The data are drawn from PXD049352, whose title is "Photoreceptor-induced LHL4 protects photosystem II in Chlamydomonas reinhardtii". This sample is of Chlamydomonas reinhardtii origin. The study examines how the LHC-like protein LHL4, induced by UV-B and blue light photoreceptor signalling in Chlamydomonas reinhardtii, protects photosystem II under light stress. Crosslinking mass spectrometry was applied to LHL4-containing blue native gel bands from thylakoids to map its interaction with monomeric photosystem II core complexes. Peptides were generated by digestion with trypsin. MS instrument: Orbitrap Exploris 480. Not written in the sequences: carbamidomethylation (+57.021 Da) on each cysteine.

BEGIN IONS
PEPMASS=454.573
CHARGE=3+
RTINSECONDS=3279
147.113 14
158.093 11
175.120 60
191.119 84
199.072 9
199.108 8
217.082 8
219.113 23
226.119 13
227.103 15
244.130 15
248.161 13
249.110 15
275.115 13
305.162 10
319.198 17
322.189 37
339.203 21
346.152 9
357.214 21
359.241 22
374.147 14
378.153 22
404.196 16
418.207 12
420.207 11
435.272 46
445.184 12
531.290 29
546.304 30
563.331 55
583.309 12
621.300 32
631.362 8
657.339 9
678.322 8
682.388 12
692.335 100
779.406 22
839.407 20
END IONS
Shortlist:
- DKLPESEQLFR (0.99)
PTMs: none | Chemical formula: C60H96N16O20 | Calculated monoisotopic mass: 1360.6987 Da | Bonds covered: 7 of 10 | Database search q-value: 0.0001 | Source protein: prolycopene isomerase (CHLRE_16g651923v5, A0A2K3CSZ6) | Residues: 393-403 | Neutral mass: 1360.697 Da | Residues whose order the peaks leave open: D1-K2, P4-E5, S6-E7
What each peak is: {"y1 +R": 175.120, "y2 +F": 322.189, "y3 +L": 435.272, "y4 +Q": 563.331, "y6 +SE": 779.406, "b2 +DK": 244.130, "b3 +L": 357.214, "b5 +PE": 583.309, "y1-NH3": 158.093, "y2-NH3": 305.162, "y4-NH3": 546.304, "b2-H2O": 226.119, "b2-NH3": 227.103, "b3-H2O": 339.203, "int(ES-H2O)": 199.072, "int(ES)": 217.082}